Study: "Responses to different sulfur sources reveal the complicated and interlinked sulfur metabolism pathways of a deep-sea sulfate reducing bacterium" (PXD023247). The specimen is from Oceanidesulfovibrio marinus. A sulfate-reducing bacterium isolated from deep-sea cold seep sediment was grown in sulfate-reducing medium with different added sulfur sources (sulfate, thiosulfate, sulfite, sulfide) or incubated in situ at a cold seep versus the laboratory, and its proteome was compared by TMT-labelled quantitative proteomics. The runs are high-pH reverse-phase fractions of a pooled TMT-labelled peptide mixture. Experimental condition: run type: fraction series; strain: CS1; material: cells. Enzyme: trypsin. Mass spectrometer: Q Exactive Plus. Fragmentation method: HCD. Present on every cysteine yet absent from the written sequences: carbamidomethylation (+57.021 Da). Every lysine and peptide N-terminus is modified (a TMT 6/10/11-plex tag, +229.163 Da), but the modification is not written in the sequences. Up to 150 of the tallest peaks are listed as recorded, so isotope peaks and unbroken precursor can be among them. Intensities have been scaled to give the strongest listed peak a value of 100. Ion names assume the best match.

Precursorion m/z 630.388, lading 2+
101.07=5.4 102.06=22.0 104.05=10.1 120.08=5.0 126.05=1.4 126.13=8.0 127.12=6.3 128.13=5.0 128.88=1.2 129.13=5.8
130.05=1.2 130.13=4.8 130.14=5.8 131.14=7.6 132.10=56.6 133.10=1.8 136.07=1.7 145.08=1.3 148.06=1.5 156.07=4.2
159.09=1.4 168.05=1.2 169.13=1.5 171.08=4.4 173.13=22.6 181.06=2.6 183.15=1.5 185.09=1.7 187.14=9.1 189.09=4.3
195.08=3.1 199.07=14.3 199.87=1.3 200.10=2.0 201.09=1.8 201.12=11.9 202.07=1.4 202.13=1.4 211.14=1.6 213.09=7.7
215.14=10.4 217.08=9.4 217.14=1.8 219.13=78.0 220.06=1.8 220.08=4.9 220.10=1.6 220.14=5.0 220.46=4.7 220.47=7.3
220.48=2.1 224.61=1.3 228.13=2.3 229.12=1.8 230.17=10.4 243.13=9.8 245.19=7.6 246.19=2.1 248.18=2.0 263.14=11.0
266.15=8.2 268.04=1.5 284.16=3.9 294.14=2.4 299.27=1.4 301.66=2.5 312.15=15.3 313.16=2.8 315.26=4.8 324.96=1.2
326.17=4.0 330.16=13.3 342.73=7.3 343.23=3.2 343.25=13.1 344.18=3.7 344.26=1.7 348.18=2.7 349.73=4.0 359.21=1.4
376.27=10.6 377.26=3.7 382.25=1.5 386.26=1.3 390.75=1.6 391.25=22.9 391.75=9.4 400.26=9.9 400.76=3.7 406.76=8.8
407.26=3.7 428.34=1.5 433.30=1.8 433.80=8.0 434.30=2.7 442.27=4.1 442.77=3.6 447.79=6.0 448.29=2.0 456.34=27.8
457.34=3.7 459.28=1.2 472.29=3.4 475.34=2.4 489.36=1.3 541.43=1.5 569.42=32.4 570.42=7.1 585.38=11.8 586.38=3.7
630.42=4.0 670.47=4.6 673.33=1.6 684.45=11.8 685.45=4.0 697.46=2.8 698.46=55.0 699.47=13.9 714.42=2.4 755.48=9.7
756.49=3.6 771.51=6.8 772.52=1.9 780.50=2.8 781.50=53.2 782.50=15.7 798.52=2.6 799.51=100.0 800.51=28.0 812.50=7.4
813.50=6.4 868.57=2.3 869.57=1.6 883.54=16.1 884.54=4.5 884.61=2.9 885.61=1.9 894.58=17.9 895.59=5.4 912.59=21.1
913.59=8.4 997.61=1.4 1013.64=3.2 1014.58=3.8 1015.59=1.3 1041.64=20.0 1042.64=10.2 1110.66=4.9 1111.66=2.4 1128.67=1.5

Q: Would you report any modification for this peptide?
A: The answer is no.

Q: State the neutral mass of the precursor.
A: First m/z − 1.00728, then × 2: 1258.761 Da.

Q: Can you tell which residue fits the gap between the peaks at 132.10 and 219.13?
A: The spacing of 87.03 matches serine (S), whose residue mass is 87.03.

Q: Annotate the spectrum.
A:
mz,ion
132.10,y1+ +L
219.13,y2+ +S
348.18,y3+ +E
343.25,b1+ +L
456.34,b2+ +L
569.42,b3+ +L
698.46,b4+ +E
799.51,b5+ +T
912.59,b6+ +I
1041.64,b7+ +E
1128.67,b8+ +S
201.12,y2-H2O+
330.16,y3-H2O+
673.33,y6-H2O+
781.50,b5-H2O+
894.58,b6-H2O+
1110.66,b8-H2O+
315.26,a1+
428.34,a2+
541.43,a3+
670.47,a4+
771.51,a5+
1013.64,a7+
187.14,internal-TI-CO
189.09,internal-ES-CO
199.07,internal-ES-H2O
215.14,internal-TI
217.08,internal-ES
243.13,internal-LE
326.17,internal-LET-H2O
344.18,internal-LET
102.06,imm. E
230.17,cleaved tag
126.13,reporter
127.12,reporter
128.13,reporter
129.13,reporter
130.13,reporter
130.14,reporter
131.14,reporter
133.10,y1+ isotope
202.13,y2-H2O+ isotope
344.26,b1+ isotope
457.34,b2+ isotope
570.42,b3+ isotope
699.47,b4+ isotope
772.52,a5+ isotope
782.50,b5-H2O+ isotope
800.51,b5+ isotope
895.59,b6-H2O+ isotope
913.59,b6+ isotope
1042.64,b7+ isotope
1111.66,b8-H2O+ isotope

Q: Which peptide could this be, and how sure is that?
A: {"LLLETIESL": "secure, 99%"}

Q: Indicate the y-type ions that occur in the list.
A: y1, y2 and y3.

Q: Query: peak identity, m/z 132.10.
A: Identity of m/z 132.10: y1+ - the last residue (L), charge 1+.